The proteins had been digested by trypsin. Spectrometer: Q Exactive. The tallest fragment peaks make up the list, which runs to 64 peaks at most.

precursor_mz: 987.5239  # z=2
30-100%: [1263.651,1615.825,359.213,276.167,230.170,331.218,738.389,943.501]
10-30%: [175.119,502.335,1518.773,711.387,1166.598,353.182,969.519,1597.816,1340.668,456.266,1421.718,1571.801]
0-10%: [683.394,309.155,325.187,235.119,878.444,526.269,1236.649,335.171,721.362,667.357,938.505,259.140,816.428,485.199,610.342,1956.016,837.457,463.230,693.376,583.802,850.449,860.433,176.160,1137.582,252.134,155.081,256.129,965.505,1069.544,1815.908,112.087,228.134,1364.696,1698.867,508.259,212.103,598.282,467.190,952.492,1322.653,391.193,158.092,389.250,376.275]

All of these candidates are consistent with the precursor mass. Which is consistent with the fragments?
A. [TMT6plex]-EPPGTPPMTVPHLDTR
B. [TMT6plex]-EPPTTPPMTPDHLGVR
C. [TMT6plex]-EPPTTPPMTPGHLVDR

The answer is A, [TMT6plex]-EPPGTPPMTVPHLDTR.

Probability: 99%
Peak annotations: y_1 at 175.119 | y_2 at 276.167 | y_3 at 391.193 | y_6 at 738.389 | y_7 at 837.457 | y_8 at 938.505 | y_9 at 1069.544 | y_10 at 1166.598 | y_10++ at 583.802 | y_11 at 1263.651 | y_12 at 1364.696 | y_13 at 1421.718 | y_14 at 1518.773 | y_15 at 1615.825 | b_1 at 359.213 | b_2 at 456.266 | b_4 at 610.342 | b_5 at 711.387 | b_9 at 1137.582 | b_10 at 1236.649 | b_14 at 1698.867 | y_1-NH3 at 158.092 | y_2-NH3 at 259.140 | y_6-NH3 at 721.362 | y_9-H2O++ at 526.269 | y_15-H2O at 1597.816 | b_5-H2O at 693.376 | a_1 at 331.218 | a_5 at 683.394 | internal PG at 155.081 | internal PH at 235.119 | internal PPG at 252.134 | internal PGT at 256.129 | internal PPGT at 353.182 | internal PHLD at 463.230 | Imm-R-NH3 at 112.087 | whole tag at 230.170